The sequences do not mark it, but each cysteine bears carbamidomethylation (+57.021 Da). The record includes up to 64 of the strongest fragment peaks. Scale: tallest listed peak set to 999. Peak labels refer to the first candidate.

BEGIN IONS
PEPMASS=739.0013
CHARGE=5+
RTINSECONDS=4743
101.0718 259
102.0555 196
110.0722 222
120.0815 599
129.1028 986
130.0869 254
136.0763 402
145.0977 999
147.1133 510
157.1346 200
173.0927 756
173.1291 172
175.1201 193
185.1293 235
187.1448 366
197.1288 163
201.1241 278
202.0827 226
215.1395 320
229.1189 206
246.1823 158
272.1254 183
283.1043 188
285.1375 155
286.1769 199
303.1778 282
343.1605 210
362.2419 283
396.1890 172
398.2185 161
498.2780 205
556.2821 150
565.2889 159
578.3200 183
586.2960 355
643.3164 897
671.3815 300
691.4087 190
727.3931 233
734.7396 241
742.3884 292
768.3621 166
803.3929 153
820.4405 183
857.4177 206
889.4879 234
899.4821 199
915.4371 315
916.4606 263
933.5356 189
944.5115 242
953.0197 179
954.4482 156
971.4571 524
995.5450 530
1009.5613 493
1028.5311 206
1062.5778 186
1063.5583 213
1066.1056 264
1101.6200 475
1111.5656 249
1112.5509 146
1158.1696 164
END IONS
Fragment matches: 147.1133 [y1 +K] | 362.2419 [y3 +SK] | 578.3200 [y5 +TD] | 691.4087 [y6 +I] | 820.4405 [y7 +E] | 933.5356 [y8 +L] | 1062.5778 [y9 +E] | 953.0197 [y16^2] | 1009.5613 [y17^2 +L] | 1066.1056 [y18^2 +I] | 1101.6200 [y19^2 +A] | 734.7396 [y19^3] | 1158.1696 [y20^2 +I] | 173.0927 [b2 +TA] | 286.1769 [b3 +I] | 671.3815 [b6 +KEQ] | 899.4821 [b8 +LD] | 129.1028 [y1-H2O] | 130.0869 [y1-NH3] | 944.5115 [y16-NH3^2] | 1063.5583 [b20-H2O^2] | 145.0977 [a2] | 101.0718 [immonium Q] | 102.0555 [immonium E]
Match: TAIKEQLDSSNSTIAILQTEKDKLELEITDSKK via the M+1 peak
Match probability: 90%
Modifications: none
From protein: General vesicular transport factor p115 (USO1, O60763)
Organism: Homo sapiens

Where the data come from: Material from Homo sapiens was analysed. The sample: material: liver tissue; method: LC-MS/MS, Q Exactive HF. Protease used: trypsin. Tandem mass spectra were obtained by HCD.